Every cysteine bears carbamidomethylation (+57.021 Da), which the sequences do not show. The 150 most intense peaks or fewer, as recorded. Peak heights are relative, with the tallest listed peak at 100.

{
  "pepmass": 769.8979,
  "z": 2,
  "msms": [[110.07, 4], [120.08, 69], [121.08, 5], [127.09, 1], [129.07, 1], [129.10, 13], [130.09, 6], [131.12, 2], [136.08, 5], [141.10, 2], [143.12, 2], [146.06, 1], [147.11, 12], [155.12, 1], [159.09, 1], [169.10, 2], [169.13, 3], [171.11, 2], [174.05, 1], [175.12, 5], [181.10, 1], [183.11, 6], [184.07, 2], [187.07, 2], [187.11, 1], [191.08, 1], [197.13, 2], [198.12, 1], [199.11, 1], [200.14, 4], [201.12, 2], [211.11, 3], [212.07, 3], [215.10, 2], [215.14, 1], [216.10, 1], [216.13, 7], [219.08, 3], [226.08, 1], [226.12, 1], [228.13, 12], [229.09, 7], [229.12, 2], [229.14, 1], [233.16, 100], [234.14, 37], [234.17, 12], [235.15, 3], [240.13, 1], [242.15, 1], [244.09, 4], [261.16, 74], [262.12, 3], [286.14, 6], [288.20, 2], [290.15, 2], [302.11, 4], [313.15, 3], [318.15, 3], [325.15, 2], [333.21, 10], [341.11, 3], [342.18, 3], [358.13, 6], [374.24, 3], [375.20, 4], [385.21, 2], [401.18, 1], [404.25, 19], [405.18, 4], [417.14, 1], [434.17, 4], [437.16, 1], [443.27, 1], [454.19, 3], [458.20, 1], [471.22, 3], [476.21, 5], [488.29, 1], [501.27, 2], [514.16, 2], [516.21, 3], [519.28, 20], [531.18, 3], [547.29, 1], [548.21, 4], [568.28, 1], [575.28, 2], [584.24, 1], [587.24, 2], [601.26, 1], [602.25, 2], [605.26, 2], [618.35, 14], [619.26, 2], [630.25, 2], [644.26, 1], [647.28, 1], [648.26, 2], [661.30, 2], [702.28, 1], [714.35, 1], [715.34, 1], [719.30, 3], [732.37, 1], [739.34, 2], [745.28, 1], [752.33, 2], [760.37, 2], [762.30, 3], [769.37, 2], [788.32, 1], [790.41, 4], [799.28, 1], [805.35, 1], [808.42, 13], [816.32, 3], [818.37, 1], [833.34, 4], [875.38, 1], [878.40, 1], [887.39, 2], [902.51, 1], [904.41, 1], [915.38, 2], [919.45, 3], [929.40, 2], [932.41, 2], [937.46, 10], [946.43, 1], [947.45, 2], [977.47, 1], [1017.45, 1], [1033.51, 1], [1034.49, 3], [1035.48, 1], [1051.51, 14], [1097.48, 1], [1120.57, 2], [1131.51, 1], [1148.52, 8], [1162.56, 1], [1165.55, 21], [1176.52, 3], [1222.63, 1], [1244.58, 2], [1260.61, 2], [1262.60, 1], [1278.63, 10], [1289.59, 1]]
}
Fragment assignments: 147.11 y1 +K, 234.14 y2 +S, 333.21 y3 +V, 404.25 y4 +A, 519.28 y5 +D, 618.35 y6 +V, 808.42 y7 +W(kyn), 937.46 y8 +E, 1051.51 y9 +N, 1165.55 y10 +N, 1278.63 y11 +I, 261.16 b2 +LF, 374.24 b3 +I, 488.29 b4 +N, 129.10 y1-H2O, 130.09 y1-NH3, 216.13 y2-H2O, 501.27 y5-H2O, 790.41 y7-H2O, 919.45 y8-H2O, 1148.52 y10-NH3, 714.35 b6-NH3, 904.41 b7-NH3, 233.16 a2, 143.12 int(AV-CO), 169.10 int(VS-H2O), 171.11 int(AV), 187.07 int(DA), 187.11 int(VS), 200.14 int(IN-CO), 215.10 int(VD), 216.10 int(NE-CO), 226.08 int(NE-H2O), 228.13 int(IN), 229.09 int(NN), 244.09 int(NE), 286.14 int(VDA), 290.15 int(W(kyn)V), 342.18 int(INN), 358.13 int(NNE), 375.20 int(FIN), 385.21 int(VDAV), 405.18 int(W(kyn)VD), 434.17 int(NEW(kyn)), 471.22 int(INNE), 476.21 int(W(kyn)VDA), 548.21 int(NNEW(kyn)), 120.08 imm F, 159.09 imm W, 121.08 imm F M+1, 229.14 int(IN) M+1, 234.17 a2 M+1, 235.15 y2 M+1
ID: LFINNEW(kyn)VDAVSK - 90%
Molecular formula: C70H107N17O22
Mass error: +2.3 ppm
Bonds covered: 11 of 12
Observed mass: 1537.781 Da
Residues whose order the peaks leave open: L1-F2

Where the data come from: The study covers Spodoptera frugiperda and Trichoplusia ni. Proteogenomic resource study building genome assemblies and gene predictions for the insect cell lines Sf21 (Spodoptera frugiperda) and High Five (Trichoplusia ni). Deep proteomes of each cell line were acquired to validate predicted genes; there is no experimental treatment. Sample details: strain: Sf21; material: cells; extract: tryptic peptides, high pH reversed-phase prefractionated; method: MaxQuant Andromeda peak list, HCD FTMS. Proteins were proteolysed with trypsin. Note that fragments of known charge are reported as if singly charged.